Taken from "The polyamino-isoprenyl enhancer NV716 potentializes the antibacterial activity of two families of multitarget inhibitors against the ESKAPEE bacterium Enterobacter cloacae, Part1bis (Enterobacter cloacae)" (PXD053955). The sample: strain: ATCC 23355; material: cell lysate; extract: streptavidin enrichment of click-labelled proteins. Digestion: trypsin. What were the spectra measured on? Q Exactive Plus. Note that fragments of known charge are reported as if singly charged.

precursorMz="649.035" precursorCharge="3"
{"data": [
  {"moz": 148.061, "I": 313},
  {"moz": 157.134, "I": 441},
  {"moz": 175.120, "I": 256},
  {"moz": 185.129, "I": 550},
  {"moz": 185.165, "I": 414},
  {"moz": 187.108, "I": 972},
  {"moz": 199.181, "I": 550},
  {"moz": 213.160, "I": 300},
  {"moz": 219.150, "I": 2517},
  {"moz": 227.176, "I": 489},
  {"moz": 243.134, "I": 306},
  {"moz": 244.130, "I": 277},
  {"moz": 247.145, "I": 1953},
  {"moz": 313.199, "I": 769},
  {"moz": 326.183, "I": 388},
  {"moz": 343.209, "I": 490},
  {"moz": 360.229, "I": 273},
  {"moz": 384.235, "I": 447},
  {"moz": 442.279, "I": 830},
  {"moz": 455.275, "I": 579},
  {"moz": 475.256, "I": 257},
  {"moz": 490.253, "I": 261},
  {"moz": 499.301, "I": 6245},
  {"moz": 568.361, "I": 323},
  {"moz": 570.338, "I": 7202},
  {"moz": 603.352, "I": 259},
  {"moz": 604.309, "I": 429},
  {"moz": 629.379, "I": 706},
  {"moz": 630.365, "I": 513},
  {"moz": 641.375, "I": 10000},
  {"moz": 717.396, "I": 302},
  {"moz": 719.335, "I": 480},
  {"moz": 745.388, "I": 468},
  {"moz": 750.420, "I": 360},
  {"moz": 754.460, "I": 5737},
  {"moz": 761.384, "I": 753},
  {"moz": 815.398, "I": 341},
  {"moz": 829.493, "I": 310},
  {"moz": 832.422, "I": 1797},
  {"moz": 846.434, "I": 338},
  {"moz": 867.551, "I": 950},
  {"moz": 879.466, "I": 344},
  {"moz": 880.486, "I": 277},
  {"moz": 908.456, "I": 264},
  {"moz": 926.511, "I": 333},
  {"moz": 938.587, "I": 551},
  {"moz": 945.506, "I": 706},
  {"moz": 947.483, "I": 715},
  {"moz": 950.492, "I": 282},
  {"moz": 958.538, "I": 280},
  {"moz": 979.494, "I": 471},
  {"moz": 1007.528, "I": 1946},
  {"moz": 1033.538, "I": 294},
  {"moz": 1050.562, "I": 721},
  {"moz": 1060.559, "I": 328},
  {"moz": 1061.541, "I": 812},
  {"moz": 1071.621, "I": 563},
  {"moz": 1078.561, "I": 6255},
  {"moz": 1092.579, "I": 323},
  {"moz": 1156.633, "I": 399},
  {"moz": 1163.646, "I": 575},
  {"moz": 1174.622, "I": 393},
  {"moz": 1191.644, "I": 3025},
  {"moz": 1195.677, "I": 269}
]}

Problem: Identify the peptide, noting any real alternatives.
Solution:
  VFLDKFEQALLAAGVRPA (confident, 99%)

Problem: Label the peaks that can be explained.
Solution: internal-AL-CO = 157.134, internal-AL = 185.129, y2 = 187.108, internal-LL-CO = 199.181, a2 = 219.150, internal-LL = 227.176, internal-DK = 244.130, b2 = 247.145, internal-GVR = 313.199, y3-NH3 = 326.183, y3 = 343.209, b3 = 360.229, internal-AGVR = 384.235, y4 = 442.279, b4 = 475.256, y5 = 499.301, y6 = 570.338, b5 = 603.352, y7 = 641.375, b6 = 750.420, y8 = 754.460, y9 = 867.551, b7 = 879.466, y10 = 938.587, b8 = 1007.528, a9 = 1050.562, b9-H2O = 1060.559, b9-NH3 = 1061.541, b9 = 1078.561, a10 = 1163.646, b10-NH3 = 1174.622, b10 = 1191.644, y12 = 1195.677

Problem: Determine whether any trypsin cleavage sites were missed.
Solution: 1 skipped, after K5.

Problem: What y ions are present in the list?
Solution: y2, y3, y4, y5, y6, y7, y8, y9, y10 and y12.